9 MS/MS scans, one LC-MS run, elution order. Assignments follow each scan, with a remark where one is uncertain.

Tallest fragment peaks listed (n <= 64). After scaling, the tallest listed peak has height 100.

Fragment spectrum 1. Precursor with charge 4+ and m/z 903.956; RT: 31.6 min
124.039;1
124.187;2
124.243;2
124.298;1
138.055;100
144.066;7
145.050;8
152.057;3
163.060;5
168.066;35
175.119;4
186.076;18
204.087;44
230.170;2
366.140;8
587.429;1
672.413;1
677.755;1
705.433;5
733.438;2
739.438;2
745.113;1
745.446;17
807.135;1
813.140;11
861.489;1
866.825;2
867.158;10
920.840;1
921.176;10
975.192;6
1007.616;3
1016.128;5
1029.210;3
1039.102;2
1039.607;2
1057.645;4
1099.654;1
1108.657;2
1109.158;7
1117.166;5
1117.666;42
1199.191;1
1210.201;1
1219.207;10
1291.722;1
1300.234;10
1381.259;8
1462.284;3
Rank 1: [+229.1629]-K[+229.1629]LN[+1581.5551]YTLK[+229.1629]GNHR
Probability: 0.90
Could also be: -
Assignments: 175.119 (y1+); 587.429 (b1+); 138.055 (ox HexNAc fragment); 144.066 (ox HexNAc fragment); 168.066 (ox HexNAc-2H2O); 186.076 (ox HexNAc-H2O); 204.087 (ox HexNAc); 366.140 (ox HexHexNAc); 677.755 (Y0+++); 745.446 (Y1+++); 813.140 (Y2+++); 867.158 (Y3+++); 921.176 (Y4+++); 975.192 (Y5+++); 1016.128 (Y0++); 1117.666 (Y1++); 1219.207 (Y2++); 1300.234 (Y3++); 1381.259 (Y4++); 1462.284 (Y5++); 230.170 (whole tag)

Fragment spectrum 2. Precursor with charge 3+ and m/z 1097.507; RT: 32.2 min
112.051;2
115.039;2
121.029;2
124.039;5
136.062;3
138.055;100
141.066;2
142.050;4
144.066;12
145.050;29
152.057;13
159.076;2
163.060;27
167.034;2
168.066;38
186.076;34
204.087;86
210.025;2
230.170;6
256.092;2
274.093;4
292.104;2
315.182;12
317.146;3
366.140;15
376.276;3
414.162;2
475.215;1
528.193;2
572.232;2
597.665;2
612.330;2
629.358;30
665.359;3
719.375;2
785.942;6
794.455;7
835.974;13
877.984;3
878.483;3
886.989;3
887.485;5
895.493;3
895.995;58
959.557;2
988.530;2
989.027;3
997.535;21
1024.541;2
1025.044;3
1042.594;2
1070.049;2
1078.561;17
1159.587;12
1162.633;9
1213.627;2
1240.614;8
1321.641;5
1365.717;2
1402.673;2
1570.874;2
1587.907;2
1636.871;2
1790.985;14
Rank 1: [+229.1629]-RQDPVSWNK[+229.1629] plus an N-glycan near 1703 Da; its composition is open
Probability: 0.90
Could also be: -
Assignments: 376.276 (y1+); 959.557 (y6+); 629.358 (b3+); 315.182 (b3++); 612.330 (b3-NH3+); 895.493 (b6-NH3+); 138.055 (ox HexNAc fragment); 144.066 (ox HexNAc fragment); 168.066 (ox HexNAc-2H2O); 186.076 (ox HexNAc-H2O); 204.087 (ox HexNAc); 366.140 (ox HexHexNAc); 528.193 (ox Hex2HexNAc); 597.665 (Y1+++); 665.359 (Y2+++); 719.375 (Y3+++); 794.455 (Y0++); 895.995 (Y1++); 997.535 (Y2++); 1078.561 (Y3++); 1159.587 (Y4++); 1240.614 (Y5++); 1587.907 (Y0+); 1790.985 (Y1+); 230.170 (whole tag)

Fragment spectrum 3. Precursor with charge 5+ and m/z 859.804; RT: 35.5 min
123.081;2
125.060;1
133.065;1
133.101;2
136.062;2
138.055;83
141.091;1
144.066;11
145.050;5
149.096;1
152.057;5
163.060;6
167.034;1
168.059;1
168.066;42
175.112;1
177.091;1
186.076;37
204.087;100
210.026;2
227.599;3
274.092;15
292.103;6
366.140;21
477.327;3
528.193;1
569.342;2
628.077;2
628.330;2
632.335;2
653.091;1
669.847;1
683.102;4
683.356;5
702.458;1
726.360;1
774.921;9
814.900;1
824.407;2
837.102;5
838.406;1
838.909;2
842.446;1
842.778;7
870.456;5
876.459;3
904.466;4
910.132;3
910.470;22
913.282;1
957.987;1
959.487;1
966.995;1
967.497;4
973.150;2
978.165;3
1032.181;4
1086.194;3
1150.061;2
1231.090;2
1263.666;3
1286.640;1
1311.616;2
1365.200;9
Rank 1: [+229.1629]-K[+229.1629]DTC[+57.0215]AQEC[+57.0215]SHFNLTK[+229.1629] with an N-glycan of about 1769 Da, composition not settled
Probability: 0.90
Could also be: -
Assignments: 477.327 (y2+); 702.458 (b2+); 726.360 (b8++); 838.406 (b10++); 138.055 (ox HexNAc fragment); 144.066 (ox HexNAc fragment); 168.066 (ox HexNAc-2H2O); 186.076 (ox HexNAc-H2O); 204.087 (ox HexNAc); 366.140 (ox HexHexNAc); 528.193 (ox Hex2HexNAc); 632.335 (Y0++++); 683.102 (Y1++++); 814.900 (Y4++++); 842.778 (Y0+++); 910.470 (Y1+++); 978.165 (Y2+++); 1032.181 (Y3+++); 1086.194 (Y4+++); 1263.666 (Y0++); 1365.200 (Y1++); 683.356 (Y1++++ iso1); 838.909 (b10++ iso1)

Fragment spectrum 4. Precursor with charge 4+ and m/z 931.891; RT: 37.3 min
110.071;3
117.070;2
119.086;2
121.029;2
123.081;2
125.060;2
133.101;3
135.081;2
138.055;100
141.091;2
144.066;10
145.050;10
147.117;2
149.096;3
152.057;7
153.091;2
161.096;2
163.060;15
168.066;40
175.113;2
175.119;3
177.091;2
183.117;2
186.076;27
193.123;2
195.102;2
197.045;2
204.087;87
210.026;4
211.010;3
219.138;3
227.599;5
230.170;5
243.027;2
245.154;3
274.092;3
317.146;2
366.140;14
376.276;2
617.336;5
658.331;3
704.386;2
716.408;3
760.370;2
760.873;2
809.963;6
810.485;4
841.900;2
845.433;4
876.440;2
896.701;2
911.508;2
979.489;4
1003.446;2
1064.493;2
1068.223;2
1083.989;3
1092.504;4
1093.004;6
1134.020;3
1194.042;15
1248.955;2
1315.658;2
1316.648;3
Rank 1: [+229.1629]-QC[+57.0215]N[+1540.5285]GTATC[+57.0215]WC[+57.0215]VNTAGVR
Probability: 0.90
Could also be: -
Assignments: 175.119 (y1+); 617.336 (y6+); 716.408 (y7+); 876.440 (y8+); 138.055 (ox HexNAc fragment); 144.066 (ox HexNAc fragment); 168.066 (ox HexNAc-2H2O); 186.076 (ox HexNAc-H2O); 204.087 (ox HexNAc); 366.140 (ox HexHexNAc); 1092.504 (Y0++); 1194.042 (Y1++); 230.170 (whole tag); 1093.004 (Y0++ iso1)

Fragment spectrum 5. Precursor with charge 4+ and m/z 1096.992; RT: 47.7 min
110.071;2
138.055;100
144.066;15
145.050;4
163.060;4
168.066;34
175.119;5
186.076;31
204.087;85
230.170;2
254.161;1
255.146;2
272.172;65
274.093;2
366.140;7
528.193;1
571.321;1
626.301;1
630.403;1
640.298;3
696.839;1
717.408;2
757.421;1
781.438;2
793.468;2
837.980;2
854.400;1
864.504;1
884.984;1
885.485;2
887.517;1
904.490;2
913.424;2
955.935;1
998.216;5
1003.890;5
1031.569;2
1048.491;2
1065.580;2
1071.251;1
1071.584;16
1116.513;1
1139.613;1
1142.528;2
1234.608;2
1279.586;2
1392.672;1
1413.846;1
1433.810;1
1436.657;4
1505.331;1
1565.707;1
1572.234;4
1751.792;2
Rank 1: not identified

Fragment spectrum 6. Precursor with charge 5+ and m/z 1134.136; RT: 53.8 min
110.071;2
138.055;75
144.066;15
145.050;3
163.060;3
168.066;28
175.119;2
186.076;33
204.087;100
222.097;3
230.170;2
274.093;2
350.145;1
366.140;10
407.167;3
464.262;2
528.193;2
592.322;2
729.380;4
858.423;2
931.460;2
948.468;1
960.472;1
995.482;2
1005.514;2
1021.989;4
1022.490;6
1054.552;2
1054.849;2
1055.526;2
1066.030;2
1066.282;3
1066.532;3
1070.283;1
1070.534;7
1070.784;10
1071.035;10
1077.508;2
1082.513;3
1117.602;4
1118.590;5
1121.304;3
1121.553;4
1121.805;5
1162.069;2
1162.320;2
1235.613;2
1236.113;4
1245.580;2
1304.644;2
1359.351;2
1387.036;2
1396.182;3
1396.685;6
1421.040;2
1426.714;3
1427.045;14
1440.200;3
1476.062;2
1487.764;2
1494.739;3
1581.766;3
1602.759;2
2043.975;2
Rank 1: unassigned

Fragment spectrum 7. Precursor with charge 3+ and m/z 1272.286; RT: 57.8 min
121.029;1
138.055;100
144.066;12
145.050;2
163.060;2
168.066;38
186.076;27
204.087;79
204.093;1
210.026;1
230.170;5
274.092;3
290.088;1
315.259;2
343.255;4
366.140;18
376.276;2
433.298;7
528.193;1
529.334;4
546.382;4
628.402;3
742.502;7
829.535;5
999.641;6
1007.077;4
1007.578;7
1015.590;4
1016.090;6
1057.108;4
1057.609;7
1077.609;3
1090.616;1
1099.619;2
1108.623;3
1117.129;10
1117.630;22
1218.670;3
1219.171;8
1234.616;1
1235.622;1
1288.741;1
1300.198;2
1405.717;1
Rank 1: [+229.1629]-IWVNSSDGISPVIGK[+229.1629] with an N-glycan of about 1785 Da, composition not settled
Probability: 0.90
Could also be: -
Assignments: 376.276 (y1+); 433.298 (y2+); 546.382 (y3+); 742.502 (y5+); 829.535 (y6+); 999.641 (y8+); 1288.741 (y11+); 343.255 (b1+); 529.334 (b2+); 628.402 (b3+); 315.259 (a1+); 138.055 (ox HexNAc fragment); 144.066 (ox HexNAc fragment); 168.066 (ox HexNAc-2H2O); 186.076 (ox HexNAc-H2O); 204.087 (ox HexNAc); 366.140 (ox HexHexNAc); 528.193 (ox Hex2HexNAc); 1015.590 (Y0++); 1117.129 (Y1++); 1218.670 (Y2++); 230.170 (whole tag); 1016.090 (Y0++ iso1); 1117.630 (Y1++ iso1); 1219.171 (Y2++ iso1)

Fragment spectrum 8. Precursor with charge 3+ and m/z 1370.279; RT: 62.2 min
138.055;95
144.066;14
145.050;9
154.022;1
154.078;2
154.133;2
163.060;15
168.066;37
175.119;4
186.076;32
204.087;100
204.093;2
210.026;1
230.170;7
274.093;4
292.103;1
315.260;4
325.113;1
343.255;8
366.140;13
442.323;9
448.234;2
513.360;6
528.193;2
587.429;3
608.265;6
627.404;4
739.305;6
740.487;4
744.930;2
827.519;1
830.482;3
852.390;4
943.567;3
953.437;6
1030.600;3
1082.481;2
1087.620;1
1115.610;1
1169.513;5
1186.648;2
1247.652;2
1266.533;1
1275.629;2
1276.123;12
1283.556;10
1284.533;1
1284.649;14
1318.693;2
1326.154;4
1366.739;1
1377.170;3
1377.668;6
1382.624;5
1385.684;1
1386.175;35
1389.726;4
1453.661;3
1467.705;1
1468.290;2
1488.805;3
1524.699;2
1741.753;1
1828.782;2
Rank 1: not identified

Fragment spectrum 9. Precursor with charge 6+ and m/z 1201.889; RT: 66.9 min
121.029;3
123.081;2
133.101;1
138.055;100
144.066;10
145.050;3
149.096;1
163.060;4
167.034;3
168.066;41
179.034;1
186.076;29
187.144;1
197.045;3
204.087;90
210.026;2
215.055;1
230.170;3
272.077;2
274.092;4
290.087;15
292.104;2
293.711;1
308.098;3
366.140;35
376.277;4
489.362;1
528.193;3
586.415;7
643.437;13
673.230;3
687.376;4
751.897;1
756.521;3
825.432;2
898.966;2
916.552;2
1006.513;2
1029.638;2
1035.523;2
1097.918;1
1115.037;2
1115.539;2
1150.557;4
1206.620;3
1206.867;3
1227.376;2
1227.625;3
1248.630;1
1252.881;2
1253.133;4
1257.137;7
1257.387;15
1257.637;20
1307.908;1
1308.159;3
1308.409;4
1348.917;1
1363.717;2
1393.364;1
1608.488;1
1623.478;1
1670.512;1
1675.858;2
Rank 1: unknown

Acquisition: The sample comes from Mus musculus. RIPA lysis, acetone precipitation, reduction/alkylation, trypsin digestion, TMT11plex labelling per tissue (5 male, 5 female, pooled reference), ZIC-HILIC glycopeptide enrichment; nanoLC on Aurora column, Orbitrap Exploris 240, positive DDA, stepped HCD for glycopeptides. The peptides result from digestion with trypsin. The instrument in this experiment was Orbitrap Exploris 240; ions were fragmented by HCD.